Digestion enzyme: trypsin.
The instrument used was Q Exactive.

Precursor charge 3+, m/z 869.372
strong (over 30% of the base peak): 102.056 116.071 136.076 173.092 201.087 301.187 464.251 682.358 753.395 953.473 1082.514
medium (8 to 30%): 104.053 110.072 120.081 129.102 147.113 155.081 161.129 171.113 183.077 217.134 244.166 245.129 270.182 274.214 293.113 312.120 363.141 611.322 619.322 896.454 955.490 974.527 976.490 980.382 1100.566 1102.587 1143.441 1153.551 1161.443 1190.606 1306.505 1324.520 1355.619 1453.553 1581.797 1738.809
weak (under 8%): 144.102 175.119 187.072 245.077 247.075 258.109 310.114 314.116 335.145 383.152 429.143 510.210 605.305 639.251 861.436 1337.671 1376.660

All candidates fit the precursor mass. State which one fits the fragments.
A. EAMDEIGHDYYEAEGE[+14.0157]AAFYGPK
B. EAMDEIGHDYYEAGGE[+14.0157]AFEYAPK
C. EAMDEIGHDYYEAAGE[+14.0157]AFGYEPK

Option A, EAMDEIGHDYYEAEGE[+14.0157]AAFYGPK. The counts of b and y ions that match are 15 for A, 8 for B and 8 for C.

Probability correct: 90%
Marked peaks:
m/z 102.056: a1
m/z 104.053: M immonium
m/z 110.072: H immonium
m/z 120.081: F immonium
m/z 129.102: y1-H2O
m/z 136.076: Y immonium
m/z 147.113: y1
m/z 155.081: GP internal
m/z 171.113: IG internal
m/z 173.092: a2
m/z 183.077: b2-H2O
m/z 187.072: EG internal
m/z 201.087: b2
m/z 244.166: y2
m/z 245.077: DE internal
m/z 247.075: MD internal
m/z 258.109: AEG internal
m/z 293.113: YE internal
m/z 301.187: y3
m/z 310.114: GHD internal
m/z 314.116: b3-H2O
m/z 429.143: b4-H2O
m/z 464.251: y4
m/z 611.322: y5
m/z 682.358: y6
m/z 753.395: y7
m/z 896.454: y8
m/z 953.473: y9
m/z 980.382: b9-H2O
m/z 1082.514: y10
m/z 1143.441: b10-H2O
m/z 1153.551: y11
m/z 1161.443: b10
m/z 1306.505: b11-H2O
m/z 1324.520: b11
m/z 1453.553: b12